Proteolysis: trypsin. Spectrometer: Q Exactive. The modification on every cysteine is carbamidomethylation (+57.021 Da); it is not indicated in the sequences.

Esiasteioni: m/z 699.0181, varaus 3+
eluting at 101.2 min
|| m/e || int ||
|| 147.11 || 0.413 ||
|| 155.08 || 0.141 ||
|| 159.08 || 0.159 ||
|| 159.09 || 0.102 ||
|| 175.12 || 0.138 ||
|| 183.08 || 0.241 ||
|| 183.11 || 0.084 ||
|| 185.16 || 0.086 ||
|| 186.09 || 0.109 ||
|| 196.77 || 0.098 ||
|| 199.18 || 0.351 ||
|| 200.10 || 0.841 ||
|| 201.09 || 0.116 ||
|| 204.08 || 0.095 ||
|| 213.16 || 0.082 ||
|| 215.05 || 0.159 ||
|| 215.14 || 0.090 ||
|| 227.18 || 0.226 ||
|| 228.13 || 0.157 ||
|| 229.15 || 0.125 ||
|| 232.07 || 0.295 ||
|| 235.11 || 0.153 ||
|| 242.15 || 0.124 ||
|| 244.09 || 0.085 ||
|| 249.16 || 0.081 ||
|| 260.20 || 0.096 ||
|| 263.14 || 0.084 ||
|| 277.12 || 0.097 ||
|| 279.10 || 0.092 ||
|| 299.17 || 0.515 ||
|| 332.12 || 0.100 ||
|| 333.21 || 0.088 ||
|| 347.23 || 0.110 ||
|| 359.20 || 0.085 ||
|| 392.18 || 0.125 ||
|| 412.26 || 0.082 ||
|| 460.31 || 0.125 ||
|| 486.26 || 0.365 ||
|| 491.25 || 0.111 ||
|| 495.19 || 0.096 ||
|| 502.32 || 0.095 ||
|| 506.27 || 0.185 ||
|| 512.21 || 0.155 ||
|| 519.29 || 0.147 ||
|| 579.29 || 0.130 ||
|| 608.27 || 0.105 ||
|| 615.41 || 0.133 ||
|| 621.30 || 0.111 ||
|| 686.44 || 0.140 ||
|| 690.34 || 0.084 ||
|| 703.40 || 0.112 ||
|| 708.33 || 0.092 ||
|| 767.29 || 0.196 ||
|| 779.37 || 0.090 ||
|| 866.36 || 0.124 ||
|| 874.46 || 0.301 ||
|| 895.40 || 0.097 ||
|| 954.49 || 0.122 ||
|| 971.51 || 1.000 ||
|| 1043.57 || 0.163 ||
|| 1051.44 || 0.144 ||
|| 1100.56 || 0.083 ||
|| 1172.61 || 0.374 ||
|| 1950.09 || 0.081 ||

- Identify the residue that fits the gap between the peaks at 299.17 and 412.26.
  Between the peaks lies a gap of 113.09, matching leucine or isoleucine (L/I), for which the residue mass is 113.08.

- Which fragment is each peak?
  147.11 y1, 347.23 y3, 460.31 y4, 703.40 y6, 874.46 y8, 971.51 y9, 486.26 y9²⁺, 1100.56 y10, 200.10 b2, 299.17 b3, 412.26 b4, 690.34 b6, 229.15 y2-NH3, 954.49 y9-NH3, 183.08 b2-NH3, 155.08 int PG, 159.08 int SA, 185.16 int VL-CO, 201.09 int AE, 213.16 int VL, 215.14 int LT, 228.13 int QV, 235.11 int FS, 244.09 int NE, 279.10 int YD, 392.18 int LYD, 491.25 int VLYD, 512.21 int PGNNE

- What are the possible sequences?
  AQVLYDFSAEPGNNELTVK (0.99)

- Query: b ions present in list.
  b2, b3, b4 and b6.

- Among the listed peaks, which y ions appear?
  y1, y3, y4, y6, y8, y9 and y10.